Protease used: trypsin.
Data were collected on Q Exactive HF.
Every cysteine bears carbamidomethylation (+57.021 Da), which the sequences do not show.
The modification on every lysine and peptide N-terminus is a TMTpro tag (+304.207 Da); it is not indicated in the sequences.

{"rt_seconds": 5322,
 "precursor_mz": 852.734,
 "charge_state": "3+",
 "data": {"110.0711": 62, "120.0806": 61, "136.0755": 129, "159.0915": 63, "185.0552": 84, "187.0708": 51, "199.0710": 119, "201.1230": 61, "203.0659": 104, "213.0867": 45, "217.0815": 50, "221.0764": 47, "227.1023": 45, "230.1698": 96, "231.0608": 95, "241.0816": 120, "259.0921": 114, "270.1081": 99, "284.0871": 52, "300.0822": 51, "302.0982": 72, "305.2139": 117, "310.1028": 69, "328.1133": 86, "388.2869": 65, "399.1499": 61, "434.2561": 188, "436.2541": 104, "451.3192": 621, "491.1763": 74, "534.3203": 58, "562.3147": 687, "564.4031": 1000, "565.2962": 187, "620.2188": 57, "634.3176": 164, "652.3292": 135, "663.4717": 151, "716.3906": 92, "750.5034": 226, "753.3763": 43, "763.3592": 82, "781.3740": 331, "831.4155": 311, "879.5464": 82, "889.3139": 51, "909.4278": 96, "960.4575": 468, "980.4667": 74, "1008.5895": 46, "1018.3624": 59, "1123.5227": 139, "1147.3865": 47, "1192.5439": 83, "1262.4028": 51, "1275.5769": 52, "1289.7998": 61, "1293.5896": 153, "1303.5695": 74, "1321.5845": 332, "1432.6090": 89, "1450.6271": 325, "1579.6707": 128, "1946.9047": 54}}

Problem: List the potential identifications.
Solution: EQPGDEYS(ph)EEEESVLK (prob. 0.99)

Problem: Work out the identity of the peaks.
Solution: [(451.32, "y1"), (564.40, "y2"), (663.47, "y3"), (750.50, "y4"), (879.55, "y5"), (1008.59, "y6"), (434.26, "b1"), (562.31, "b2"), (716.39, "b4"), (831.42, "b5"), (960.46, "b6"), (1123.52, "b7"), (1192.54, "b8-H3PO4"), (1321.58, "b9-H3PO4"), (1450.63, "b10-H3PO4"), (1579.67, "b11-H3PO4"), (534.32, "a2"), (199.07, "int. ES-H2O"), (217.08, "int. ES"), (241.08, "int. EE-H2O"), (259.09, "int. EE"), (270.11, "int. PGD"), (284.09, "int. GDE-H2O"), (302.10, "int. GDE"), (399.15, "int. PGDE"), (136.08, "imm Y"), (305.21, "tag ion")]

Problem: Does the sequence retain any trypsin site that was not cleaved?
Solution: Missed cleavages: none.

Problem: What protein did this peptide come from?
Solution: non-specific serine/threonine protein kinase (Nek1, D3ZB99), residues 1094 to 1109.